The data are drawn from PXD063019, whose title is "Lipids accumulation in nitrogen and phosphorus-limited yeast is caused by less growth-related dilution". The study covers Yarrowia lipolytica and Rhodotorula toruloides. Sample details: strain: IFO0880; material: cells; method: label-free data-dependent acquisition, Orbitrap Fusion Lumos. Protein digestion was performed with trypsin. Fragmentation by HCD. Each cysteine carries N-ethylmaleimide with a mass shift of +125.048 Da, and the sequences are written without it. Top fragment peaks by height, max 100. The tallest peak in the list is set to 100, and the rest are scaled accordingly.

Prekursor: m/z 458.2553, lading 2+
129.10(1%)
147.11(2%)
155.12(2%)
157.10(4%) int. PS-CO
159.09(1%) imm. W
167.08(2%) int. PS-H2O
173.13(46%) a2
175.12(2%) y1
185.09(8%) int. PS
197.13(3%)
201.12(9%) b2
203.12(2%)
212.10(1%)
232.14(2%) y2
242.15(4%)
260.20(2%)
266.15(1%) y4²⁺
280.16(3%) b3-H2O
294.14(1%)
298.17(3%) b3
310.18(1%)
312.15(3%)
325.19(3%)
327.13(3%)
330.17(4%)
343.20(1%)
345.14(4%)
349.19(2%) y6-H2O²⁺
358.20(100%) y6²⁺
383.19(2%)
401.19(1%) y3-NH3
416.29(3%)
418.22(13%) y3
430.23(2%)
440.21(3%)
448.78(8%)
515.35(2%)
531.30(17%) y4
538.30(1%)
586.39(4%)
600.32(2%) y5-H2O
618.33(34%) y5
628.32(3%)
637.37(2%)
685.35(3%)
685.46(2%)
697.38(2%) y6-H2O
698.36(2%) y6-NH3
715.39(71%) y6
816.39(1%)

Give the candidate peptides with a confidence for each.
SLPSLWGR
P(correct): 99%
Close rivals: none

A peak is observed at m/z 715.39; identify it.
For m/z 715.39, the assignment is y6: the last 6 residues (PSLWGR), charge 1+.

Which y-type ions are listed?
y1, y2, y3, y4, y5 and y6.

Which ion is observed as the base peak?
The annotation at m/z 358.20 is y6²⁺, which stands for the last 6 residues (PSLWGR), charge 2+.

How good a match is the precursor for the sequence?
Expected m/z 458.2560; deviation -1.5 ppm.